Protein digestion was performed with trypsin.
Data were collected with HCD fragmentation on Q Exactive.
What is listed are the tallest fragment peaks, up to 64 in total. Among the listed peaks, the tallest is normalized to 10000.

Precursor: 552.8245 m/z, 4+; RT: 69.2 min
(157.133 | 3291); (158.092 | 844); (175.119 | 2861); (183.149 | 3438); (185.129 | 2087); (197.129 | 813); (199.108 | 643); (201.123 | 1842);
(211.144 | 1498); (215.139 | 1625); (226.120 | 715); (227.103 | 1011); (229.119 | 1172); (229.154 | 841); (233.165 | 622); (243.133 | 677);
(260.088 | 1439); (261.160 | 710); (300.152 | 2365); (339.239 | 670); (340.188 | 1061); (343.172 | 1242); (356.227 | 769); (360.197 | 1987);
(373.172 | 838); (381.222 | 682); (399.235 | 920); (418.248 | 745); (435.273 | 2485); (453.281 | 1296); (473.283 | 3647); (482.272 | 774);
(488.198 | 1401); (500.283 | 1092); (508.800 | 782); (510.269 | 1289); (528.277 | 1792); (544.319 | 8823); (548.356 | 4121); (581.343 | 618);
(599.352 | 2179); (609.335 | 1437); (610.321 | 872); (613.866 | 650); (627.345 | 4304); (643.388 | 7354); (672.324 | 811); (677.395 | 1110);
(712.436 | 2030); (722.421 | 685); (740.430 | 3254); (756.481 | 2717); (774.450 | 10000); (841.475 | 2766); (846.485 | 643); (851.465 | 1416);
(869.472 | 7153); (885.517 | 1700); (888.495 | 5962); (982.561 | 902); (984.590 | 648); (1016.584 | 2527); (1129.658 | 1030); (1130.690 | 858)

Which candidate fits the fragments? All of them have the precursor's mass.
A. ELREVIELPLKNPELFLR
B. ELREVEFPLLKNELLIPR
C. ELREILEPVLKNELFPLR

A: ELREVIELPLKNPELFLR. Number of matched b and y ions: 17 for A, 6 for B and 9 for C.

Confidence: 99%
Peak labels:
158.09 → y1-17
175.12 → y1
183.15 → int. LP-28
199.11 → int. PE-28
201.12 → int. EV-28
211.14 → int. LP
215.14 → a2
227.10 → int. PE
229.12 → int. EV
233.17 → int. LF-28
243.13 → b2
261.16 → int. LF
339.24 → int. PLK
340.19 → int. ELP
356.23 → int. LKN
381.22 → b3-18
399.24 → b3
418.25 → y3-17
435.27 → y3
453.28 → int. PLKN
500.28 → y8-17(2+)
508.80 → y8(2+)
510.27 → b4-18
528.28 → b4
548.36 → y4
599.35 → a5
609.34 → b5-18
610.32 → b5-17
613.87 → y10(2+)
627.35 → b5
677.40 → y5
712.44 → a6
722.42 → b6-18
740.43 → b6
774.45 → y6
841.48 → a7
851.47 → b7-18
869.47 → b7
888.50 → y7
982.56 → b8
1016.58 → y8
1129.66 → y9